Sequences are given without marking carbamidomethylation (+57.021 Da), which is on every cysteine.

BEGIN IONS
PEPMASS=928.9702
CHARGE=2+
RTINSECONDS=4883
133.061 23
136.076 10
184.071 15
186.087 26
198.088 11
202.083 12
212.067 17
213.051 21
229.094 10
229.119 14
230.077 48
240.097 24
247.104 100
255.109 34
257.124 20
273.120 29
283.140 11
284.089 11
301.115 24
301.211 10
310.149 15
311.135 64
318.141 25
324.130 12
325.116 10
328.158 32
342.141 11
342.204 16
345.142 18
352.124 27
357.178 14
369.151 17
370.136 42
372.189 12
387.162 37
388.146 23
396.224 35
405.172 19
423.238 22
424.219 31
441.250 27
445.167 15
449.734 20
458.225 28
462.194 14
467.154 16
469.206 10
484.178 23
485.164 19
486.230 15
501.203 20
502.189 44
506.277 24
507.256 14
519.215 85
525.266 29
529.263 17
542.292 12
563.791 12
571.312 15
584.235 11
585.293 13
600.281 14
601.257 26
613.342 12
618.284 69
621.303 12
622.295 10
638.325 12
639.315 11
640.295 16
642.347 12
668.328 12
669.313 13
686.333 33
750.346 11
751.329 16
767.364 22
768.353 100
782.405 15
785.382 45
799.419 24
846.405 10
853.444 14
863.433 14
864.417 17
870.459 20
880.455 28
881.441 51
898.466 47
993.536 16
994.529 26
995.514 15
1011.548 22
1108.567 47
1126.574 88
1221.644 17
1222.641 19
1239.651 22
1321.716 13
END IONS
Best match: QQAITNELLDIVGGSANN
Chance of being right: 0.99
Modifications: none
Formula: C77H129N23O30
Precursor error: -0.9 ppm
Bond coverage: 15 of 17
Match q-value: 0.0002
Precursor neutral mass: 1855.926 Da
Order not shown by the fragments: N6-E7
Ion assignments: y1 at 133.061, internal GGS-H2O at 184.071, internal AN at 186.087, internal GGS at 202.083, y2-H2O at 229.094, internal LD at 229.119, y2-NH3 at 230.077, b2-NH3 at 240.097, y2 at 247.104, internal SAN-H2O at 255.109, b2 at 257.124, internal SAN at 273.120, y3-NH3 at 301.115, b3-H2O at 310.149, b3-NH3 at 311.135, y3 at 318.141, b3 at 328.158, internal LLD at 342.204, internal TNE at 345.142, internal NEL at 357.178, y4-H2O at 387.162, y4-NH3 at 388.146, y4 at 405.172, b4-H2O at 423.238, b4-NH3 at 424.219, b4 at 441.250, y5-NH3 at 445.167, internal ITNE at 458.225, y5 at 462.194, y6-H2O at 501.203, y6-NH3 at 502.189, y6 at 519.215, b5-NH3 at 525.266, b5 at 542.292, y7-NH3 at 601.257, y7 at 618.284, b6-H2O at 638.325, b6-NH3 at 639.315, b7-H2O at 767.364, b7-NH3 at 768.353, b7 at 785.382, b8-H2O at 880.455, b8-NH3 at 881.441, b8 at 898.466, b9-H2O at 993.536, b9-NH3 at 994.529, b9 at 1011.548, b10-H2O at 1108.567, b10 at 1126.574, b11-H2O at 1221.644, b11-NH3 at 1222.641, b11 at 1239.651

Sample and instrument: Biological source: Segatella baroniae B14. Sample conditions: strain: B14; material: cells; medium: M2-B. Enzyme: trypsin. MS/MS on Q Exactive HF, fragmentation by HCD.